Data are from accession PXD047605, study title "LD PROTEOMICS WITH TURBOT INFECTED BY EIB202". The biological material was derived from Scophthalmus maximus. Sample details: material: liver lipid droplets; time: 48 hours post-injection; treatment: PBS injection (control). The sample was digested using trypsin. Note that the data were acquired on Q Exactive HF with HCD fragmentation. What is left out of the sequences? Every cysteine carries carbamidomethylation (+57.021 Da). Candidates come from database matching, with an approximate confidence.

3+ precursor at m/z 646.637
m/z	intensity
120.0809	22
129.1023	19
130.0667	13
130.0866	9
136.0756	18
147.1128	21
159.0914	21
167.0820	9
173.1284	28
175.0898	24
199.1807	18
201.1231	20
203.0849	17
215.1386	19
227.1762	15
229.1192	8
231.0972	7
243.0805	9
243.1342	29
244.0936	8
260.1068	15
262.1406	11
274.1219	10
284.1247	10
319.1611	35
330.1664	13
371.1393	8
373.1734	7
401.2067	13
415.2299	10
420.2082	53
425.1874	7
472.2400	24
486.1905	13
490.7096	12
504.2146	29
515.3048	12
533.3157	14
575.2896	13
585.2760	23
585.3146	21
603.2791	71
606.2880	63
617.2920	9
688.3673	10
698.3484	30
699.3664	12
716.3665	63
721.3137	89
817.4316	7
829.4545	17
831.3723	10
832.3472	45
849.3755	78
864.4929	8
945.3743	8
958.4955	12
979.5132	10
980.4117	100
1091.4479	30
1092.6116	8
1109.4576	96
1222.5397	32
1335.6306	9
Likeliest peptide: MAATEVLIEMQDWTGDK 0.99
Mods: none
Formula: C83H132N20O29S2
Bonds covered: 14 of 16
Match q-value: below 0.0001
Order taken from the database: M1-A2, T4-E5
Identified fragments: 980.4117 [y8] | 1109.4576 [y9] | 721.3137 [y6] | 849.3755 [y7] | 603.2791 [b6] | 606.2880 [y5] | 716.3665 [b7] | 420.2082 [y4] | 832.3472 [y7-NH3] | 319.1611 [y3] | 1222.5397 [y10] | 698.3484 [b7-H2O] | 1091.4479 [y9-H2O] | 243.1342 [internal IE] | 504.2146 [b5] | 175.0898 [a2] | 585.2760 [b6-H2O] | 159.0914 [W immonium] | 147.1128 [y1] | 201.1231 [internal EV-CO] | 129.1023 [y1-H2O] | 215.1386 [internal IE-CO] | 199.1807 [internal LI-CO] | 203.0849 [b2] | 829.4545 [b8] | 260.1068 [internal MQ] | 227.1762 [internal LI] | 330.1664 [internal TEV] | 575.2896 [a6] | 490.7096 [y8²⁺] | 958.4955 [b9] | 262.1406 [y2] | 688.3673 [a7] | 831.3723 [y7-H2O] | 274.1219 [b3] | 1335.6306 [y11] | 130.0866 [y1-NH3] | 244.0936 [internal QD] | 229.1192 [internal EV] | 231.0972 [internal TE] | 373.1734 [internal AATE] | 425.1874 [y7²⁺]